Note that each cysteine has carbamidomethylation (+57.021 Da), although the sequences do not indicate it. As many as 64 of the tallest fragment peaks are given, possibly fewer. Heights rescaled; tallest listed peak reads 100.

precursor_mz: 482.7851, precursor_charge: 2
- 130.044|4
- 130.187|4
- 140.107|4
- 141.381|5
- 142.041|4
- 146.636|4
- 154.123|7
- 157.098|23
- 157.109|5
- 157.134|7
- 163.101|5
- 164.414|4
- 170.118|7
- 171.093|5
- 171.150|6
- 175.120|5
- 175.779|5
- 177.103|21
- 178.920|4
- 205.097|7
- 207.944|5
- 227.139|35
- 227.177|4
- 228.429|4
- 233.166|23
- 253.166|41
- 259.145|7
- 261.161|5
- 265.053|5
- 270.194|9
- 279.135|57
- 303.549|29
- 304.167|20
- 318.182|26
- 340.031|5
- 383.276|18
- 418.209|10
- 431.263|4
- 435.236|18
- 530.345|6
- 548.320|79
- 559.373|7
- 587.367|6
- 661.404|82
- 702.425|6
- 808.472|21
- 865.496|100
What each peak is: b2 at 157.098, int. GF-CO at 177.103, int. GF at 205.097, int. LL at 227.177, int. FL-CO at 233.166, int. FL at 261.161, int. LR at 270.194, y2 at 279.135, b3 at 304.167, int. GFL at 318.182, int. LLR at 383.276, y3-NH3 at 418.209, int. GFLL at 431.263, y3 at 435.236, int. FLLR at 530.345, y4 at 548.320, y5 at 661.404, y6 at 808.472, y7 at 865.496
Possible identities:
* VGFLLRPY (99%)
Mods: none
Theoretical neutral mass: 963.5542 Da
Precursor mass error: +1.5 ppm
Bond coverage: 6 of 7
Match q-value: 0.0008
Source protein: Amine oxidase (AOC2, A0A9L0TLM3)
Protein positions: 697-704
Measured neutral mass: 963.556 Da
Peptide ends: one end was not made by the enzyme

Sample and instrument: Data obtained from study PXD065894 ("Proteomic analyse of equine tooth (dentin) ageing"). The sample material stems from Equus caballus. Sample details: material: dentin. Protein digestion was performed with trypsin. The instrument used was Q Exactive HF.